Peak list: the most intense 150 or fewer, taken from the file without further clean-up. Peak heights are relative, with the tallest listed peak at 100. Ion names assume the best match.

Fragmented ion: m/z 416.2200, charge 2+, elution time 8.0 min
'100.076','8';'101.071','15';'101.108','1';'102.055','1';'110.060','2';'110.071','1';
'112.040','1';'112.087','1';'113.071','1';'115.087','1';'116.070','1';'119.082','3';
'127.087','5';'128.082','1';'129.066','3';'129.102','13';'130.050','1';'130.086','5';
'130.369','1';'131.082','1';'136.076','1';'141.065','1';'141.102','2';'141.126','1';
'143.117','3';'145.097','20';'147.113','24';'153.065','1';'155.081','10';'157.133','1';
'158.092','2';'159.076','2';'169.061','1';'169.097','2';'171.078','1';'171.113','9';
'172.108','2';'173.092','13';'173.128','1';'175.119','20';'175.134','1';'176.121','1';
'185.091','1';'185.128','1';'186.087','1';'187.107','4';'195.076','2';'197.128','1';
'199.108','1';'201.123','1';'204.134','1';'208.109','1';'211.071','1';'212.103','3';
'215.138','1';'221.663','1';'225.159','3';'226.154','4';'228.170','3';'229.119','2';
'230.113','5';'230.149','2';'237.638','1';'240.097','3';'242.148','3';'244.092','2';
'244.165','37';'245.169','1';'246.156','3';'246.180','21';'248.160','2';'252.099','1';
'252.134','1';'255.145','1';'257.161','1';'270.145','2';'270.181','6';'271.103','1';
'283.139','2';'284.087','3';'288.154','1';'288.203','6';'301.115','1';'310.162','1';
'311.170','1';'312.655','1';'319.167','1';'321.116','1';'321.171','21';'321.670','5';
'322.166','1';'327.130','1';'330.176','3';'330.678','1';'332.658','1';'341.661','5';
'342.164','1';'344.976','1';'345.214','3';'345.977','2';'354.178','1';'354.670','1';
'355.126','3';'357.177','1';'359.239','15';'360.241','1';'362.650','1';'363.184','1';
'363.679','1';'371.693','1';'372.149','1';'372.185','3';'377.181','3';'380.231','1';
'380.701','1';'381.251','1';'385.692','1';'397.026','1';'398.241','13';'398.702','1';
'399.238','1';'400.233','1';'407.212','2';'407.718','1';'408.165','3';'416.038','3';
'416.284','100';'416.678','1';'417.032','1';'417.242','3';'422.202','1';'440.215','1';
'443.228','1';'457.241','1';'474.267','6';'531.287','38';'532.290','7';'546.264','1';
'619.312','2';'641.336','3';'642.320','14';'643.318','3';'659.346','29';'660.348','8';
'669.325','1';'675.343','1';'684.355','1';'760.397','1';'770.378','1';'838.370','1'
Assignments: {"175.12": "y(1)", "288.20": "y(2)", "359.24": "y(3)", "474.27": "y(4)", "237.64": "y(4)++", "531.29": "y(5)", "659.35": "y(6)", "330.18": "y(6)++", "760.40": "y(7)", "380.70": "y(7)++", "173.09": "b(2)", "158.09": "y(1)-NH3", "457.24": "y(4)-NH3", "641.34": "y(6)-H2O", "642.32": "y(6)-NH3", "321.17": "y(6)-H2O++", "371.69": "y(7)-H2O++", "372.19": "y(7)-NH3++", "155.08": "b(2)-H2O", "283.14": "b(3)-H2O", "145.10": "a(2)", "407.21": "precursor-H2O++", "157.13": "int AI-CO", "185.13": "int AI", "186.09": "int QG", "212.10": "int TQ-H2O", "230.11": "int TQ", "244.09": "int GDA", "301.12": "int QGD", "357.18": "int GDAI", "372.15": "int QGDA", "101.07": "imm Q", "112.09": "imm R-NH3", "176.12": "y(1) iso1", "321.67": "y(6)-H2O++ iso1", "330.68": "y(6)++ iso1", "360.24": "y(3) iso1", "407.72": "precursor-H2O++ iso1", "532.29": "y(5) iso1", "643.32": "y(6)-NH3 iso1", "660.35": "y(6) iso1"}
Candidate: ATQGDAIR, very strong, 99%
Mods: none
Elemental formula: C33H58N12O13
Theoretical neutral mass: 830.4246 Da
Error: +1.0 ppm
Intensity explained: 41%
Protein: Delta(24)-sterol reductase (AXG93_3544s1030, A0A176VRE0)
Order not fixed by the main ion series: none

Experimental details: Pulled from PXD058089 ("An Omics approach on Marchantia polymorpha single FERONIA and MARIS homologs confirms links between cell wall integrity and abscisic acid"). Sample species: Marchantia polymorpha. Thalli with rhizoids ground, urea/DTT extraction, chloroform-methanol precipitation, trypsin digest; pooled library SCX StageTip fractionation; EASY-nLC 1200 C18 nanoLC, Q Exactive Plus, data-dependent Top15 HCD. Sample conditions: run type: fraction series; material: thallus with rhizoids; pooled conditions: Tak-1, Tak-2, Mpfer-1, Mpmri-1; extract: strong cation exchange fractionation; fraction: SCX fraction 5. Protein digestion was performed with trypsin. Instrument: Q Exactive Plus; fragmentation: HCD.